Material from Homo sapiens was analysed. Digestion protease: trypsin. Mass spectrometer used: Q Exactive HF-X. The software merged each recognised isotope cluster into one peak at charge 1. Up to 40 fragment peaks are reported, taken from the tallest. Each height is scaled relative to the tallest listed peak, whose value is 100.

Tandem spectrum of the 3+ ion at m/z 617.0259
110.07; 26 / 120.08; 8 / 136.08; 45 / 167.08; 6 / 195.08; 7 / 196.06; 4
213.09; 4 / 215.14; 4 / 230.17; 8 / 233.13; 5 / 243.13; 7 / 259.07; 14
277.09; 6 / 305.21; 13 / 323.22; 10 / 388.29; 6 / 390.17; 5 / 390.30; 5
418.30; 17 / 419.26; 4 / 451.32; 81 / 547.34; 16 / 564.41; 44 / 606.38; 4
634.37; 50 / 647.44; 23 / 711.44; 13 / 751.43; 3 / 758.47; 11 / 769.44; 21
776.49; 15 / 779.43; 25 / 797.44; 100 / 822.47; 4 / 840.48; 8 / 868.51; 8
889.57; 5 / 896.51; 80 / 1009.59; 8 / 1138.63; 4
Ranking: {"(+304.21)-IESYVIEM(+15.99)LK(+304.21)": "almost certain, 99%"}
Formula: C72[13C]14H143N13[15N]4O24S
Calculated monoisotopic mass: 1848.0564 Da
Intensity explained: 86%
Bond coverage: 9 of 9
Organism: Homo sapiens
Neutral mass: 1848.056 Da
What each peak is:
136.08	imm Y
215.14	int. IE-28
243.13	int. IE
259.07	int. EM(+15.99)-18
277.09	int. EM(+15.99)
305.21	intact tag
390.17	int. IEM(+15.99)
390.30	a1
418.30	b1
451.32	y1
547.34	b2
564.41	y2
606.38	a3
634.37	b3
647.44	y3-64
711.44	y3
769.44	a4
776.49	y4-64
779.43	b4-18
797.44	b4
822.47	y4-18
840.48	y4
868.51	a5
889.57	y5-64
896.51	b5
1009.59	b6
1138.63	b7